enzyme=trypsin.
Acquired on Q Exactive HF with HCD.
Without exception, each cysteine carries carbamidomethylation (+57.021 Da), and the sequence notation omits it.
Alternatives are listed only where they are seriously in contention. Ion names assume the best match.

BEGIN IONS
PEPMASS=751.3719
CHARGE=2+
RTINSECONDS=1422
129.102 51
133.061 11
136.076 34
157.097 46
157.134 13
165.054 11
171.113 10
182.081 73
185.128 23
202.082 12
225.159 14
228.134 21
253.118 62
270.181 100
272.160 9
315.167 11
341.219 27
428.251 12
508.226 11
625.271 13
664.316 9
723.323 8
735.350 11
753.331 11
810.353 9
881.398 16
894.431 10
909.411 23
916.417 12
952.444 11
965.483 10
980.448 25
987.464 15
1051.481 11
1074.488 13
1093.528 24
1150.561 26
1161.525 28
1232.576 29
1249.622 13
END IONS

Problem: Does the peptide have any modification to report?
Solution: No, there is none to report.

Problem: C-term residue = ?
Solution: It is tyrosine (Y).

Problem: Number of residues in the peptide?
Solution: Residue count: 16.

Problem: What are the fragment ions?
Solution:
270.181 → b3
182.081 → y1
253.118 → y2
129.102 → a2
157.097 → b2
136.076 → immonium Y
1232.576 → y13
1161.525 → y12
341.219 → b4
1150.561 → b13
1093.528 → b12
185.128 → int. IA
228.134 → int. GVA
987.464 → y10
1074.488 → y11
1249.622 → b14
157.134 → int. IA-CO
428.251 → b5
916.417 → y9
894.431 → b10
171.113 → int. VA
965.483 → b11
664.316 → y14-H2O++
272.160 → int. IAS

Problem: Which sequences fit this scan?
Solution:
1. GVIASSAGNHAQGVAY (0.99)

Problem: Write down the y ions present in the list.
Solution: y1, y2, y9, y10, y11, y12 and y13.

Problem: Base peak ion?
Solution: That peak, m/z 270.181, is b3: the first 3 residues (GVI), charge 1+.

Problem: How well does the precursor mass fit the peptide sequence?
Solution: We calculate m/z 751.3733, so the error is -1.9 ppm.